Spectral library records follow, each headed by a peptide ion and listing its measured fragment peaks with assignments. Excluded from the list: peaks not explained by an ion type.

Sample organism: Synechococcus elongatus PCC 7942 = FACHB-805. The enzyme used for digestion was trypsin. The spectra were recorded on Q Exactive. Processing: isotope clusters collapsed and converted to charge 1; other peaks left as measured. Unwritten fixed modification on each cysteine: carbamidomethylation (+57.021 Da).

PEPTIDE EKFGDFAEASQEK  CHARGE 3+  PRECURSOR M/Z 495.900
120.081 1000 [immonium F]
129.102 449 [y1-18]
130.086 66 [y1-17]
147.113 70 [y1]
173.093 76 [int AE-28]
201.087 117 [int AE]
216.098 100 [int SQ]
240.135 115 [b2-18]
258.145 193 [b2]
276.155 112 [y2]
287.135 64 [int ASQ]
320.124 63 [int FGD]
386.204 47 [y3-18]
405.215 66 [b3]
444.228 52 [b4-18]
491.246 302 [y4]
559.251 171 [b5-18]
562.282 383 [y5]
673.315 154 [y6-18]
691.327 338 [y6]
706.321 183 [b6-18]
Posterior probability: 99%